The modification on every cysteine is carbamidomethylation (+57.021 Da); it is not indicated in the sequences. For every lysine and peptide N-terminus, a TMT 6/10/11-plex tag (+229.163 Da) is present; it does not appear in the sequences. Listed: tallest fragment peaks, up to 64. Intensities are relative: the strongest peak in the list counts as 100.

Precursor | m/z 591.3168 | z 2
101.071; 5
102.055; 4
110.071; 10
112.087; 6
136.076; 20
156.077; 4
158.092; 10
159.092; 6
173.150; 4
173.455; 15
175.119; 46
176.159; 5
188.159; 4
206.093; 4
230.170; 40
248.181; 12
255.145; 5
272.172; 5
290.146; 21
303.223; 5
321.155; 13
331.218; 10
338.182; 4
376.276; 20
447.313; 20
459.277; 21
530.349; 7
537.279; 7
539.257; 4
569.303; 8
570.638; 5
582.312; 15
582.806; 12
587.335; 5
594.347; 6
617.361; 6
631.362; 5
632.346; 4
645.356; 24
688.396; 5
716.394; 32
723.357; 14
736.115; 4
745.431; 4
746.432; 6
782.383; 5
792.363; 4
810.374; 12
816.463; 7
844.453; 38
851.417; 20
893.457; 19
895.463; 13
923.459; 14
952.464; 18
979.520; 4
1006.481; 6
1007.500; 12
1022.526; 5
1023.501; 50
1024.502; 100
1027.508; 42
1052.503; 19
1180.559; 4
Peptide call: TQWAQYR
Conf.: 0.99
Modified residues: only the fixed ones
Calculated monoisotopic mass: 1180.6192 Da
Error: -0.1 ppm
Matched intensity: 41%
From protein: Rab GTPase-binding effector protein 1 (RABEP1, Q15276)
Location: 141-147
Neutral mass: 1180.619 Da
Order taken from the database: none
Fragment assignments: 101.071 imm Q, 112.087 imm R-NH3, 136.076 imm Y, 158.092 y(1)-NH3, 159.092 imm W, 175.119 y(1), 230.170 whole tag, 303.223 a(1), 321.155 y(2)-NH3, 331.218 b(1), 338.182 y(2), 459.277 b(2), 537.279 y(4), 582.312 prec-H2O++, 582.806 prec-NH3++, 617.361 a(3), 645.356 b(3), 688.396 a(4), 716.394 b(4), 723.357 y(5), 844.453 b(5), 851.417 y(6)

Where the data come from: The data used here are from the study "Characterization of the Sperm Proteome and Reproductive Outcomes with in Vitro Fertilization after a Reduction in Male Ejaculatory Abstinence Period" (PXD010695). Sampled organism(s): Homo sapiens. The enzyme used for digestion was trypsin. Fragmentation: HCD; instrument: Orbitrap Fusion.